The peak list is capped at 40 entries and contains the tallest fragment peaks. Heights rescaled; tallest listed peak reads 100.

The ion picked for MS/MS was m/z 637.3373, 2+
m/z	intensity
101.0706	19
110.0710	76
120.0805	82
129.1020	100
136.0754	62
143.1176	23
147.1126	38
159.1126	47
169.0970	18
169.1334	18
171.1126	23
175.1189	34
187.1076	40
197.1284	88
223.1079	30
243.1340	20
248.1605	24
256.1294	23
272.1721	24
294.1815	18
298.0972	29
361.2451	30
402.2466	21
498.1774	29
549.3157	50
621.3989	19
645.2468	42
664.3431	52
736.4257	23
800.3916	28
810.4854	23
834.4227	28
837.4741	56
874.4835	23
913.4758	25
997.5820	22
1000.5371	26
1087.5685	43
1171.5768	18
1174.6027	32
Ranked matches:
* VSSYTDFILTK | 99%
Mods: none; Formula: C59H92N12O19; Theoretical neutral mass: 1272.6602 Da; Precursor error: -0.1 ppm; Matched intensity: 47%; Precursor neutral mass: 1272.660 Da; Order not fixed by the main ion series: F7-I8
Assigned peaks:
147.1126: y1
248.1605: y2
361.2451: y3
621.3989: y5
736.4257: y6
837.4741: y7
1000.5371: y8
1087.5685: y9
1174.6027: y10
187.1076: b2
129.1020: y1-H2O
169.0970: b2-H2O
256.1294: b3-H2O
159.1126: a2
120.0805: immonium F
136.0754: immonium Y
Likely also present: HC[+57.0215]AEFLNFDKLDTYKDFGGIR (4+), giving y1 175.1189, b2 298.0972, y4 402.2466, b4 498.1774, y5 549.3157, b5 645.2468, y6 664.3431, y10 1171.5768

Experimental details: The sample was sourced from Prevotella intermedia ATCC 25611 = DSM 20706. Recorded for this sample: strain: ATCC 25611; medium: brain-heart infusion and tryptic soy broth with hemin, vitamin K and cysteine; time: 24 h growth. Protease used: trypsin. Measured on Orbitrap Fusion Lumos.